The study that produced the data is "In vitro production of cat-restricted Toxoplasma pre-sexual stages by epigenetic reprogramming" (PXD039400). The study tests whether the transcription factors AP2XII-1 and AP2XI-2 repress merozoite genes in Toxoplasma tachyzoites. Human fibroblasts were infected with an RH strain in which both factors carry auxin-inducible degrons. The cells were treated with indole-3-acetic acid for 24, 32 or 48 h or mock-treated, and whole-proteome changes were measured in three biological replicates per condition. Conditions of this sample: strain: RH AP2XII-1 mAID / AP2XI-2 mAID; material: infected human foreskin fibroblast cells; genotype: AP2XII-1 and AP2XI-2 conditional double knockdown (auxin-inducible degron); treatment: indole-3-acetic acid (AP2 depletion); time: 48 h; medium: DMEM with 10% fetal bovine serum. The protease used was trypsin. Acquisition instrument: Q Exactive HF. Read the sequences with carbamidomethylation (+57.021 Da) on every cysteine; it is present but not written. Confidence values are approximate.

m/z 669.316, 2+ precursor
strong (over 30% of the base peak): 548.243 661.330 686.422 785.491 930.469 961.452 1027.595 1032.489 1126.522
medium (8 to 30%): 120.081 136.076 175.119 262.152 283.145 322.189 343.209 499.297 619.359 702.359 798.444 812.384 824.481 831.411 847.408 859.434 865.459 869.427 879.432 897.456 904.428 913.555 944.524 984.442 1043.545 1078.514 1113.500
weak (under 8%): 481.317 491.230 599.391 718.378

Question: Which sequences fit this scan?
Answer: {"SAFAGGWLGGGDSR": 0.99}

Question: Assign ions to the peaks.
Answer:
m/z 120.081: immonium F
m/z 175.119: y1
m/z 262.152: y2
m/z 491.230: b6
m/z 548.243: y6
m/z 661.330: y7
m/z 847.408: b9
m/z 904.428: b10
m/z 961.452: b11
m/z 1032.489: y11
Another precursor seems to contribute: FYNQVSTPLLR, 2+, precursor 669.37. Ions: y5 599.391, y6 686.422, y7 785.491, y8 913.555, y9 1027.595